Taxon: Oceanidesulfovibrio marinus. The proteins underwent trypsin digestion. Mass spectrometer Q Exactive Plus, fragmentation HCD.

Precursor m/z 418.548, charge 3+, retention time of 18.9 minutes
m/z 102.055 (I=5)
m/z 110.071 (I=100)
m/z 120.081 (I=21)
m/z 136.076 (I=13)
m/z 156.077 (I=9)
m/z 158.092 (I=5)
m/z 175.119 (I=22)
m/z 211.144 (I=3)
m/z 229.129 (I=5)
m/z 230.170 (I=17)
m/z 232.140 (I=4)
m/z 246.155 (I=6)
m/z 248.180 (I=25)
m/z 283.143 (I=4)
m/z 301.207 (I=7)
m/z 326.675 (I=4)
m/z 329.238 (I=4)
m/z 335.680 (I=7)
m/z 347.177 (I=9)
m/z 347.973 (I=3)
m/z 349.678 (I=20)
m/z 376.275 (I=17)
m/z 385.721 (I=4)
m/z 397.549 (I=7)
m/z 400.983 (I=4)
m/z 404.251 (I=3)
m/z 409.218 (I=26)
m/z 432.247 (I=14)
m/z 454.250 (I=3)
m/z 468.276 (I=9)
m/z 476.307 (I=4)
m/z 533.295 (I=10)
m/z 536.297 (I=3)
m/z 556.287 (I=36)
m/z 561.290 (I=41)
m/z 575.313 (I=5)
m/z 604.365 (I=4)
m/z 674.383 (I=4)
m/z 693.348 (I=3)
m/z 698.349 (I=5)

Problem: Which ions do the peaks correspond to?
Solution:
m/z 175.119: y1 +R
m/z 246.155: y2 +A
m/z 409.218: y3 +Y
m/z 556.287: y4 +F
m/z 693.348: y5 +H
m/z 347.177: y5++
m/z 301.207: b1 +(+229.16)-A
m/z 432.247: b2 +M
m/z 561.290: b3 +E
m/z 698.349: b4 +H
m/z 349.678: b4++
m/z 158.092: y1-NH3
m/z 229.129: y2-NH3
m/z 404.251: a2
m/z 533.295: a3
m/z 102.055: Imm-E
m/z 110.071: Imm-H
m/z 120.081: Imm-F
m/z 136.076: Imm-Y
m/z 230.170: intact tag

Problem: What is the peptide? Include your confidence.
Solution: (+229.16)-AMEHFYAR 0.99

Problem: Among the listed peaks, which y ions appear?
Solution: y1, y2, y3, y4 and y5.

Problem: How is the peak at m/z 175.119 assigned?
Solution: m/z 175.119 represents y1, namely the last residue (R), charge 1+.

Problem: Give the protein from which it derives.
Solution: Translation initiation factor eIF2B subunit gamma (DQK91_11500, A0A6P1ZJ62), residues 583 to 590 (shared; other genes: 1).

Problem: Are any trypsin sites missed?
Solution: None were missed.